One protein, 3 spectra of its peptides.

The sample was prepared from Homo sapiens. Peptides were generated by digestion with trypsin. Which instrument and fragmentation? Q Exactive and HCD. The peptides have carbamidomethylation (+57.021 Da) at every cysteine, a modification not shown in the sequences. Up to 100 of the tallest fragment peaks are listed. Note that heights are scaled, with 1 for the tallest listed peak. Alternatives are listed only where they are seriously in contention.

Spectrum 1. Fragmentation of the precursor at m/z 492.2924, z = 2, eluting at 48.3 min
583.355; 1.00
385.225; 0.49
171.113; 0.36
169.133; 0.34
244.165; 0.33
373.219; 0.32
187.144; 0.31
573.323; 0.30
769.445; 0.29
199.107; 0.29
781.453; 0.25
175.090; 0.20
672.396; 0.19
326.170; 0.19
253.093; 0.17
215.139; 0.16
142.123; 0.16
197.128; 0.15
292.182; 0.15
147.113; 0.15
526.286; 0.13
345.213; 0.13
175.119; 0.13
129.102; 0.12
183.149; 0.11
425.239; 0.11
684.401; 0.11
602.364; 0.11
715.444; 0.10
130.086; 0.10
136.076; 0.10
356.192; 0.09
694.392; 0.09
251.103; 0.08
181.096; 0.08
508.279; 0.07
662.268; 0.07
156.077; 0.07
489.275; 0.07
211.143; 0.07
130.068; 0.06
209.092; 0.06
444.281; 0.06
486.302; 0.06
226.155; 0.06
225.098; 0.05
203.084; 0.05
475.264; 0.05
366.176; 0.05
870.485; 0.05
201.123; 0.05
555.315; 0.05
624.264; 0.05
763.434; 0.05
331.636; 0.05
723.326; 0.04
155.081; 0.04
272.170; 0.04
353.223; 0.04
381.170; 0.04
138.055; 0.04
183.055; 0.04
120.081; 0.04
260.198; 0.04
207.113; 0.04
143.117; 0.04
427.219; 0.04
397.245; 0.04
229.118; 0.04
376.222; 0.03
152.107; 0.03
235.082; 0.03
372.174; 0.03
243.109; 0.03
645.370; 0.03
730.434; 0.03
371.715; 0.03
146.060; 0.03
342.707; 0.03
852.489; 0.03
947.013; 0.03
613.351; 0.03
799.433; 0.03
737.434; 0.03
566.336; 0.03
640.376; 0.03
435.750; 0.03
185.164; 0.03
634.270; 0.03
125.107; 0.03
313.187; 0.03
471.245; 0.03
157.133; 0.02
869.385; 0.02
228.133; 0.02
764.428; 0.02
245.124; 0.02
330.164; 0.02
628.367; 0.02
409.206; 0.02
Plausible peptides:
1. ITPVEVTPK (firm, 99%)
Fragment assignments: 129.102: y1-H2O, 130.086: y1-NH3, 147.113: y1, 187.144: a2, 197.128: b2-H2O, 215.139: b2, 226.155: y2-H2O, 244.165: y2, 326.170: int(PVE), 330.164: int(EVT), 345.213: y3, 376.222: y7-H2O^2, 385.225: y7^2, 425.239: int(PVEV), 427.219: int(TPVE), 435.750: y8^2, 444.281: y4, 526.286: int(PVEVT), 555.315: y5-H2O, 573.323: y5, 672.396: y6, 769.445: y7, 852.489: y8-H2O, 870.485: y8
Apparently also in the isolation window: MAPTPIPTR (2+), giving 175.119: y1, 203.084: b2, 373.219: y3, 486.302: y4, 583.355: y5, 684.401: y6, 781.453: y7

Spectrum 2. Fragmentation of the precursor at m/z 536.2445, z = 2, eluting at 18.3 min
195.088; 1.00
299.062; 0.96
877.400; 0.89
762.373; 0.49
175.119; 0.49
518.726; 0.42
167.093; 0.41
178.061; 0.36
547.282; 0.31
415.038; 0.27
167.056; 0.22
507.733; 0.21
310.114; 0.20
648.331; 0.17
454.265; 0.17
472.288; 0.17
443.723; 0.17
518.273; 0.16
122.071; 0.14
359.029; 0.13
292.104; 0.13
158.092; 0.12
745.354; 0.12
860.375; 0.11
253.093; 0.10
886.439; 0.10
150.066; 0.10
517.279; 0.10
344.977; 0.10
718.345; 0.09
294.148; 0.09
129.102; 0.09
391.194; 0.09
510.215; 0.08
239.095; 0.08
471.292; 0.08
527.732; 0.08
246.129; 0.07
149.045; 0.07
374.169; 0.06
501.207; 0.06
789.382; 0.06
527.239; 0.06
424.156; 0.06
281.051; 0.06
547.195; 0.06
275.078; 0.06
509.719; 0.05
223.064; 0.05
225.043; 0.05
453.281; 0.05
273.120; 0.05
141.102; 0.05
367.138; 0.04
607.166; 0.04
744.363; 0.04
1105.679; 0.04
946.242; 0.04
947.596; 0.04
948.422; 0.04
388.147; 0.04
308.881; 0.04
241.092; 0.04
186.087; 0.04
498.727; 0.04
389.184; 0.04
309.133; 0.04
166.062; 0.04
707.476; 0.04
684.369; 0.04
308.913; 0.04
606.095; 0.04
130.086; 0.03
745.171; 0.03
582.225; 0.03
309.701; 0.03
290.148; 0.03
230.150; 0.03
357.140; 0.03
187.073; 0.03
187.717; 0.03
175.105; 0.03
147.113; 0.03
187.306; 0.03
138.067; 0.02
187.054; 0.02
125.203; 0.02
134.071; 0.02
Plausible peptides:
1. GHDNTGVTDR (firm, 99%)
Fragment assignments: 158.092: y1-NH3, 167.093: a2, 175.119: y1, 195.088: b2, 253.093: int(HD), 273.120: y2-NH3, 290.148: y2, 292.104: b3-H2O, 310.114: b3, 367.138: int(HDN), 374.169: y3-NH3, 388.147: int(DNTG), 391.194: y3, 424.156: b4, 498.727: y9-H2O^2, 507.733: y9^2, 527.239: parent-H2O^2, 527.732: parent-NH3^2, 547.282: y5, 582.225: b6, 648.331: y6, 744.363: y7-H2O, 745.354: y7-NH3, 762.373: y7, 860.375: y8-NH3, 877.400: y8

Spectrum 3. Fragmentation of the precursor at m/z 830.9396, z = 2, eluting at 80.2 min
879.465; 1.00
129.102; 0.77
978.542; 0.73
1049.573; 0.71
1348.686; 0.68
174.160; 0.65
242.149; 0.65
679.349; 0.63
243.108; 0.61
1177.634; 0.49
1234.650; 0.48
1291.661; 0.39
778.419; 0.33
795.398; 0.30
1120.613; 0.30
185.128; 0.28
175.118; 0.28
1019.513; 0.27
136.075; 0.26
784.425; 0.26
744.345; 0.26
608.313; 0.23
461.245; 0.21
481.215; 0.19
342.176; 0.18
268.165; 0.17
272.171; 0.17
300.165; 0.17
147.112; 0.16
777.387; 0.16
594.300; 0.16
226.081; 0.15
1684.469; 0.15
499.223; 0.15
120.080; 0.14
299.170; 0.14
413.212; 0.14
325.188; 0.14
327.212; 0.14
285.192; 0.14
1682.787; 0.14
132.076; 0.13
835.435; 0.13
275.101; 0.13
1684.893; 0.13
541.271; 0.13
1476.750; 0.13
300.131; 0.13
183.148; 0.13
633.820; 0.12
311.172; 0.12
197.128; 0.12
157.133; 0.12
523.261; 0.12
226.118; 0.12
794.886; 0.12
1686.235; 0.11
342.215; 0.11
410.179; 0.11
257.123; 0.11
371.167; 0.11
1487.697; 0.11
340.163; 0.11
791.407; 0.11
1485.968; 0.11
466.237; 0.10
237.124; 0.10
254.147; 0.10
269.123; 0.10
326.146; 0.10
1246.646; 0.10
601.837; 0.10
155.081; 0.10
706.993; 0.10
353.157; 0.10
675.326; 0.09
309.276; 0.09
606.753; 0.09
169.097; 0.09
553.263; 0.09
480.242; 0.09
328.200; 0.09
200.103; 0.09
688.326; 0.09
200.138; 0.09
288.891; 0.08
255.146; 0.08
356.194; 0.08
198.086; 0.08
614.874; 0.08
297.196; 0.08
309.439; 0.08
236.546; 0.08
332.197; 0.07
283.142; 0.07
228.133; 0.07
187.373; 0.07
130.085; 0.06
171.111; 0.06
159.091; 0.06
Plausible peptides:
1. LAGAGGGGAAVTVAFTNAR (firm, 99%)
Fragment assignments: 120.080: imm F, 157.133: a2, 171.111: int(AV), 175.118: y1, 185.128: b2, 200.103: int(AGA), 242.149: b3, 243.108: int(GAGG), 257.123: int(AGAG), 299.170: int(GAAV), 461.245: y4, 466.237: b7-H2O, 523.261: b8-H2O, 541.271: b8, 594.300: b9-H2O, 608.313: y5, 679.349: y6, 778.419: y7, 879.465: y8, 978.542: y9, 1049.573: y10, 1120.613: y11, 1177.634: y12, 1234.650: y13, 1291.661: y14, 1348.686: y15, 1476.750: y17

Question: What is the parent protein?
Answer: Peroxisomal ATPase PEX1 (PEX1, O43933).

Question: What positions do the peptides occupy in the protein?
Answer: LAGAGGGGAAVTVAFTNAR (7-25), ITPVEVTPK (432-440), GHDNTGVTDR (950-959).

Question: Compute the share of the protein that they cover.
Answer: 3% of the sequence (38 out of 1283 residues).